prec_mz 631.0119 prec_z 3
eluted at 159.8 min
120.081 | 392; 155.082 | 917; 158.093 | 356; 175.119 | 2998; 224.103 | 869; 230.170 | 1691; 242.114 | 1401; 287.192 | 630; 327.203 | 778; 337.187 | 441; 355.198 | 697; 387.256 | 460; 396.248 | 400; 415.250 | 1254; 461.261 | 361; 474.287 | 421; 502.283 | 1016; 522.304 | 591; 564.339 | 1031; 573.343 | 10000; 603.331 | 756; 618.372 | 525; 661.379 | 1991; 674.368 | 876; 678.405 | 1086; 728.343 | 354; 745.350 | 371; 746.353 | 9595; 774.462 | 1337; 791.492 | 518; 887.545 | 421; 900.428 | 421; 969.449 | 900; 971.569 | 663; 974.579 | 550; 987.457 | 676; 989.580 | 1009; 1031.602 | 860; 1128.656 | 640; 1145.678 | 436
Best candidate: [+229.1629]-GQSEDPGSLLSLFRR
Reliability: firm, 99%
Other candidates: none in contention
Modified residues: a TMT 6/10/11-plex tag on the N-terminus | Calculated monoisotopic mass: 1890.0162 Da | Error: -1.2 ppm | Bonds covered: 9 of 14 | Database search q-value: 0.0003 | Source protein: Amino acid transporter heavy chain SLC3A2 (SLC3A2, P08195) | Position in protein: 511-525 | Organism: Homo sapiens | Observed mass: 1890.014 Da
Identified fragments:
120.081 | 392 imm(F); 155.082 | 917 int. PG; 158.093 | 356 y1-NH3; 175.119 | 2998 y1; 224.103 | 869 int. PGS-H2O; 230.170 | 1691 whole tag; 242.114 | 1401 int. PGS; 287.192 | 630 b1; 327.203 | 778 n/a; 337.187 | 441 n/a; 355.198 | 697 int. PGSL; 387.256 | 460 a2; 396.248 | 400 y6^2; 415.250 | 1254 b2; 461.261 | 361 y3-NH3; 474.287 | 421 a3; 502.283 | 1016 b3; 522.304 | 591 n/a; 564.339 | 1031 y10-H2O^2; 573.343 | 10000 y10^2; 603.331 | 756 n/a; 618.372 | 525 n/a; 661.379 | 1991 y5-NH3; 674.368 | 876 n/a; 678.405 | 1086 y5; 728.343 | 354 b5-H2O; 745.350 | 371 n/a; 746.353 | 9595 b5; 774.462 | 1337 y6-NH3; 791.492 | 518 y6; 887.545 | 421 y7-NH3; 900.428 | 421 b7; 969.449 | 900 b8-H2O; 971.569 | 663 n/a; 974.579 | 550 y8-NH3; 987.457 | 676 b8; 989.580 | 1009 n/a; 1031.602 | 860 y9-NH3; 1128.656 | 640 y10-NH3; 1145.678 | 436 y10

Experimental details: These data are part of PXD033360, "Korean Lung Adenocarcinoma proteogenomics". The origin of the sample is Homo sapiens. The sample: material: lung tissue; clinical group: never-smoker lung adenocarcinoma without EGFR or ALK alteration; extract: tryptic peptides, high-pH reversed-phase fraction, global proteome; fraction: 8. Proteolysis: trypsin. Spectra were recorded on Q Exactive using HCD fragmentation.